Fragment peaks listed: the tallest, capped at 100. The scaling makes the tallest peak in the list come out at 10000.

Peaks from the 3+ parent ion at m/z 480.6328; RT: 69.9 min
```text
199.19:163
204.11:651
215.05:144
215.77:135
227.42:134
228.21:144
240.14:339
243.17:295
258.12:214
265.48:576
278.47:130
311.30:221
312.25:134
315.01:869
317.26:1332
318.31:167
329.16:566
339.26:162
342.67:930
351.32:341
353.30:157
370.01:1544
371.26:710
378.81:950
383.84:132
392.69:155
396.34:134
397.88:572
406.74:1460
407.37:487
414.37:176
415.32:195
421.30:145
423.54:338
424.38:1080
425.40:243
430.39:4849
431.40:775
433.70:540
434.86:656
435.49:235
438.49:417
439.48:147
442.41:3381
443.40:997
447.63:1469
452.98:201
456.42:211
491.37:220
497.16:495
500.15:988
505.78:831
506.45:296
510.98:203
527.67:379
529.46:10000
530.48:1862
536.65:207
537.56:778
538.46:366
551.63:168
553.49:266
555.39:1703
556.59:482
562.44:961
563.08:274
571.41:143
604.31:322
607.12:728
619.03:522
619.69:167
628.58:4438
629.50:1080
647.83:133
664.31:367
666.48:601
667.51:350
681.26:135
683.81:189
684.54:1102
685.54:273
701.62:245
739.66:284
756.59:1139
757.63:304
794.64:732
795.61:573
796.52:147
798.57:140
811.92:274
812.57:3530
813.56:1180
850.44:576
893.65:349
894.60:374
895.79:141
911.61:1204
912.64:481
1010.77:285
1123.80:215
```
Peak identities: 317.26 y3 +LGK, 430.39 y4 +I, 529.46 y5 +V, 628.58 y6 +V, 315.01 y6++, 756.59 y7 +Q, 378.81 y7++, 500.15 y9++ +LE, 607.12 y11++ +TI, 442.41 b4, 555.39 b5 +L, 684.54 b6 +E, 342.67 b6++, 812.57 b7 +Q, 406.74 b7++, 911.61 b8 +V, 456.42 b8++, 1010.77 b9 +V, 505.78 b9++, 1123.80 b10 +I, 562.44 b10++, 619.03 b11++ +L, 311.30 b3-H2O, 424.38 b4-H2O, 666.48 b6-H2O, 894.60 b8-NH3, 447.63 b8-H2O++, 431.40 y4 iso1, 530.48 y5 iso1, 629.50 y6 iso1, 685.54 b6 iso1, 757.63 y7 iso1, 813.56 b7 iso1, 895.79 b8-NH3 iso1, 912.64 b8 iso1
Interpretation: INTILEQVVILGK
Probability correct: 99%
PTMs: none
Elemental formula: C66H118N16O19
Error: +0.5 ppm
Share of listed intensity explained: 70%
Backbone bonds with an ion: 9 of 12
Source protein: Glutamate receptor 3 (Gria3, P19492)
Observed mass: 1438.877 Da
Residues whose order the peaks leave open: I1-N2, T3-I4, G12-K13

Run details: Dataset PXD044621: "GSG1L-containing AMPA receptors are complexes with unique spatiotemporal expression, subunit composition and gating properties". Sample species: Rattus norvegicus. Sample conditions: material: brain membranes; extract: affinity purified protein complexes, in-gel tryptic digest. The peptides result from digestion with trypsin. Instrument for these spectra: LTQ Orbitrap Elite. Expect fragment mass errors of up to 0.5 m/z.